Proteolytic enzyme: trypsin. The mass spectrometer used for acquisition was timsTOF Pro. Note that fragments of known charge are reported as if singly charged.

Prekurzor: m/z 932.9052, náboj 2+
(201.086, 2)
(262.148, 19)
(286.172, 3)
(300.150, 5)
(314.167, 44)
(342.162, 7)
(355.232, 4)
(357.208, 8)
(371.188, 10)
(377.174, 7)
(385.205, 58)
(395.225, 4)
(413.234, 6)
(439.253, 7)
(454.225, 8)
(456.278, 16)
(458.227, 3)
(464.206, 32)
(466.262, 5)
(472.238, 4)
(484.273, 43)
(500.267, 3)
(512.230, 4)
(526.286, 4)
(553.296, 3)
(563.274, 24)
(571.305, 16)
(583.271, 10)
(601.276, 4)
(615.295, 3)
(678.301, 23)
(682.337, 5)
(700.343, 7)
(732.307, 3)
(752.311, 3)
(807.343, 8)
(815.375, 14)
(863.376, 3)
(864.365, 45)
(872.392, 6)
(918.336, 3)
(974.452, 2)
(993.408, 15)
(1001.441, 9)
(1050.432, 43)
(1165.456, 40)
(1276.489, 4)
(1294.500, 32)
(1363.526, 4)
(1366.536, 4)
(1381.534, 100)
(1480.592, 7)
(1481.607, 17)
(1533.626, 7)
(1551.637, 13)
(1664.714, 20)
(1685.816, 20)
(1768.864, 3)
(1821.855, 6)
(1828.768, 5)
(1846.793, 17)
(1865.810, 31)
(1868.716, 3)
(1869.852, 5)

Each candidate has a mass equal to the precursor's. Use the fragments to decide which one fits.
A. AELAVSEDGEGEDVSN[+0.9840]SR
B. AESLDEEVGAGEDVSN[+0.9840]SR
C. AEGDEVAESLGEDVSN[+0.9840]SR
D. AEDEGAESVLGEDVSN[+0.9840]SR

Answer A: AELAVSEDGEGEDVSN[+0.9840]SR. Tally of matched b and y ions: 24 for A, 10 for B, 10 for C and 10 for D.

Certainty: 99%
Marked peaks:
262.148 → y2
377.174 → y3
464.206 → y4
563.274 → y5
678.301 → y6
807.343 → y7
864.365 → y8
993.408 → y9
1050.432 → y10
1165.456 → y11
1294.500 → y12
1381.534 → y13
1480.592 → y14
1551.637 → y15
1664.714 → y16
201.086 → b2
314.167 → b3
385.205 → b4
484.273 → b5
571.305 → b6
700.343 → b7
815.375 → b8
872.392 → b9
1001.441 → b10
1276.489 → y12-H2O
1363.526 → y13-H2O
1533.626 → y15-H2O
466.262 → b5-H2O
553.296 → b6-H2O
682.337 → b7-H2O
286.172 → a3
357.208 → a4
456.278 → a5
413.234 → int. ELAV